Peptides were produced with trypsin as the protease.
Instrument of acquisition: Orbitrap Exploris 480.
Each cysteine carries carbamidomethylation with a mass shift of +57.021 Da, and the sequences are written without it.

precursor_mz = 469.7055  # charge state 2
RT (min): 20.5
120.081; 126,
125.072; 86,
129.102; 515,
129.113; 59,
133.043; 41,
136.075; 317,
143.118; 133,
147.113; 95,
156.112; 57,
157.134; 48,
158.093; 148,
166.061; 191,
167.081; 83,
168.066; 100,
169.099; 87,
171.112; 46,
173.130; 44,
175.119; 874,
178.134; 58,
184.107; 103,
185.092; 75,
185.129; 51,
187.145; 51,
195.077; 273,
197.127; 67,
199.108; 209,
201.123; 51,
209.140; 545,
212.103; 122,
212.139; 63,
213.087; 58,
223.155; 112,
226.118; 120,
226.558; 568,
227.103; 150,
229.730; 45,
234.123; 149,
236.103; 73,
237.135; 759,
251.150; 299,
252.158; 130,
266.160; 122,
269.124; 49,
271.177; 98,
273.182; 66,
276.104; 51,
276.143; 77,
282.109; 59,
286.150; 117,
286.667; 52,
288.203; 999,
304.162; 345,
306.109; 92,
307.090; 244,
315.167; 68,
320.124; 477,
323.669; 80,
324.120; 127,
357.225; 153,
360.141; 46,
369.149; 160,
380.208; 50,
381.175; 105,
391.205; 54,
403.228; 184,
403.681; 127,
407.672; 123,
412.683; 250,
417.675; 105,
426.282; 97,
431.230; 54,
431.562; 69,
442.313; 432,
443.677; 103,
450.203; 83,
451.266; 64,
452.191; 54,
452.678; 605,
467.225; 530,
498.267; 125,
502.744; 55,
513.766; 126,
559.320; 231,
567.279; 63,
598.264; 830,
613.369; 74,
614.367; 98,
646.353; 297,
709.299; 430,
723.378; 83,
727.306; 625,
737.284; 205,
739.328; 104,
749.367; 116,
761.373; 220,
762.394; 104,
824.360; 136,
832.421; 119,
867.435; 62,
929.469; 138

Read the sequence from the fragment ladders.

The precursor, m/z 469.7055 with charge state 2+, has neutral mass 937.396 Da.

Beginning at water plus a proton (19.018), read the y ions from the C-terminus:
y1 175.119: +156.101 = R
y2 304.162: +129.043 = E
y3 467.225: +163.063 = Y
y4 598.264: +131.039 = M
y5 727.306: +129.042 = E
y6 824.360: +97.054 = P
Step from the last y ion to MH+: 114.04 = N

The matched peptide is NPEMYER, calculated mass 937.396 Da.

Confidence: 0.99
Labelled peaks:
175.119 → y1
598.264 → y4
727.306 → y5
467.225 → y3
709.299 → y5-H2O
304.162 → y2
136.075 → Y immonium
195.077 → b2-NH3
412.683 → y6(2+)
158.093 → y1-NH3
824.360 → y6
324.120 → b3-NH3
403.681 → y6-H2O(2+)
212.103 → b2
286.150 → y2-H2O
184.107 → a2
450.203 → y3-NH3
129.113 → R immonium